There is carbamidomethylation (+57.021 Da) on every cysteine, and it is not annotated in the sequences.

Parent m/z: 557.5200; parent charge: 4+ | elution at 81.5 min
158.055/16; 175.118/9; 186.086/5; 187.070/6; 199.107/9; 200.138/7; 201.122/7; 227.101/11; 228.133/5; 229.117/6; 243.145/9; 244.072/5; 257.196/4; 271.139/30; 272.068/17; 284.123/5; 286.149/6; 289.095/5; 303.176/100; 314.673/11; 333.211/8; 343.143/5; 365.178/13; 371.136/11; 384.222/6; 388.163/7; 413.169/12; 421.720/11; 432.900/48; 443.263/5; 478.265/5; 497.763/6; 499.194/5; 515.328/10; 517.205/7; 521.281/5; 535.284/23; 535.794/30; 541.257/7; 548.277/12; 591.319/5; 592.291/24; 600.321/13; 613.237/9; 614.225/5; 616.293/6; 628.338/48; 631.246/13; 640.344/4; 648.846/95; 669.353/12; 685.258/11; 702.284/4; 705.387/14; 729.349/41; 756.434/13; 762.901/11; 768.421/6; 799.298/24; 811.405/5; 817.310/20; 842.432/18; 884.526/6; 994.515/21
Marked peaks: {"175.118": "y1", "303.176": "y2", "628.338": "y5", "314.673": "y5²⁺", "756.434": "y6", "884.526": "y7", "535.794": "y9²⁺", "600.321": "y10²⁺", "648.846": "y11²⁺", "432.900": "y11³⁺", "705.387": "y12²⁺", "762.901": "y13²⁺", "289.095": "b2", "388.163": "b3", "517.205": "b4", "631.246": "b5", "702.284": "b6", "817.310": "b7", "286.149": "y2-NH3", "591.319": "y10-H2O²⁺", "272.068": "b2-NH3", "371.136": "b3-NH3", "499.194": "b4-H2O", "613.237": "b5-H2O", "614.225": "b5-NH3", "685.258": "b6-NH3", "799.298": "b7-H2O", "186.086": "NA internal", "187.070": "AD internal", "199.107": "PE-CO internal", "201.122": "VE-CO internal", "227.101": "PE internal", "229.117": "VE internal", "257.196": "KK internal", "284.123": "PEG internal", "541.257": "PEGEK internal", "669.353": "PEGEKK internal"}
ID: QCVENADLPEGEKKPIDQR selected as M+1
Estimated probability: 90%
Mods: only the fixed ones
Calculated mass: 2225.0746 Da
Share of listed intensity explained: 66%
Bond coverage: 14 of 18
Protein: 26S proteasome non-ATPase regulatory subunit 1 (PSMD1, Q99460)
Residues: 111-129
Precursor neutral mass: 2226.051 Da (M+1 peak)
Order taken from the database: Q1-C2, G11-E12, P15-D17

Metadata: The sample material stems from Homo sapiens. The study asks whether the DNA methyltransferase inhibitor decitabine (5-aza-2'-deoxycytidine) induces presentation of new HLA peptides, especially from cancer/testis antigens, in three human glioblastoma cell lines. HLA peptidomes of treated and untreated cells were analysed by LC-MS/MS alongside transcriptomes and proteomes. These are HCD spectra.